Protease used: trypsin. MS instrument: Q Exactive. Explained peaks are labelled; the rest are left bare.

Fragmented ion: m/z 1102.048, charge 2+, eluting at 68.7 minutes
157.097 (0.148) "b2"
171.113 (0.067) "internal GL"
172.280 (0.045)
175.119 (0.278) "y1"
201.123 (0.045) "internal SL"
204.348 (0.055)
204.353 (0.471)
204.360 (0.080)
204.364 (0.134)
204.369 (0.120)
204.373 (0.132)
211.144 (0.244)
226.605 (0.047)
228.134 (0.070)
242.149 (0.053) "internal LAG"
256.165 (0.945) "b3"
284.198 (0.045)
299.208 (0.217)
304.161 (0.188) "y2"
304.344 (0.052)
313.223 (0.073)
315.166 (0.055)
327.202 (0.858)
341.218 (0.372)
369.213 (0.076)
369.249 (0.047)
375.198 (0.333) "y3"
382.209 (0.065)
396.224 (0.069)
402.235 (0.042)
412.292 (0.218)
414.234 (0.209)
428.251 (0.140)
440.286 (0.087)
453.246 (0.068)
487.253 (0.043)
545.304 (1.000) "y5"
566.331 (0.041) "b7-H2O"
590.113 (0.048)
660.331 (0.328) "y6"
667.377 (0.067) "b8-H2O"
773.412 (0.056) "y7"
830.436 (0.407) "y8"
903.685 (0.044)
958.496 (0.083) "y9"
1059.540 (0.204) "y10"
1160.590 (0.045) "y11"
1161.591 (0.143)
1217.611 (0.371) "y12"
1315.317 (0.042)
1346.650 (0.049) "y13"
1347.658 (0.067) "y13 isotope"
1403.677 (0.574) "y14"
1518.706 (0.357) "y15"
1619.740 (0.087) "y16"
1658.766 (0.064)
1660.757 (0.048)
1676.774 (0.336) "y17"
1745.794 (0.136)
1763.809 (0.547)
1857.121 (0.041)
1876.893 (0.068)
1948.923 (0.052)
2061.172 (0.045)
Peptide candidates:
1. GVVSLAGTN(+0.98)GEGTTQGLDGLAER - tentative, 60%
2. GVVSALGTN(+0.98)GEGTTQGLDGLAER - speculative, 30%
The order of two neighbouring residues is in doubt.